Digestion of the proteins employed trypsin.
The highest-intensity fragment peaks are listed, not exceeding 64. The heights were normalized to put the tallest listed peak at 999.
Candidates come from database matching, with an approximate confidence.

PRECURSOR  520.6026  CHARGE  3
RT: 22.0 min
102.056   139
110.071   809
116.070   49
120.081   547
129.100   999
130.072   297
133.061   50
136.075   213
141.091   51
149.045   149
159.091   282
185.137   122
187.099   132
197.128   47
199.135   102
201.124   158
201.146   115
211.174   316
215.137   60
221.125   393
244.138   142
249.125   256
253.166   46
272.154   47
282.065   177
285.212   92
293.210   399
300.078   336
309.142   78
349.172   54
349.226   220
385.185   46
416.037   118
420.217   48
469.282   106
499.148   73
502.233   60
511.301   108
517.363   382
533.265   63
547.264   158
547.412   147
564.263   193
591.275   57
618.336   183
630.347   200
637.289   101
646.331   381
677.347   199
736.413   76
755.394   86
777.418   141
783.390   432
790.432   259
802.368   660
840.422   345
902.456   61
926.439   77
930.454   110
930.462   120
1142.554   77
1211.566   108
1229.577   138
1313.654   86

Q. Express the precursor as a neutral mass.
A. By the relation M = (m/z − 1.00728) × 3, M is 1558.786 Da.

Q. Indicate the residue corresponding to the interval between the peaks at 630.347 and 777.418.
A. A residue mass of 147.068, that of phenylalanine (F), matches the observed gap of 147.071.

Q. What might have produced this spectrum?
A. RFENVHFPDSLAK
ID confidence: secure, 99%

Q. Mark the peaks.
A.
m/z 102.056: immonium E
m/z 110.071: immonium H
m/z 120.081: immonium F
m/z 201.124: y2-NH3
m/z 547.264: b4
m/z 618.336: a5
m/z 630.347: y6
m/z 646.331: b5
m/z 755.394: a6
m/z 777.418: y7
m/z 783.390: b6
m/z 930.454: b7
m/z 1142.554: b9
m/z 1211.566: b10-H2O
m/z 1229.577: b10

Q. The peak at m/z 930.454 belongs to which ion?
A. The peak at m/z 930.454 belongs to b7, i.e. the first 7 residues (RFENVHF), charge 1+.

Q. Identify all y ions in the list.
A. y6 and y7.

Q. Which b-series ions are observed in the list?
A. b4, b5, b6, b7, b9 and b10.

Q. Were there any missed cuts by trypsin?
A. 1: after R1.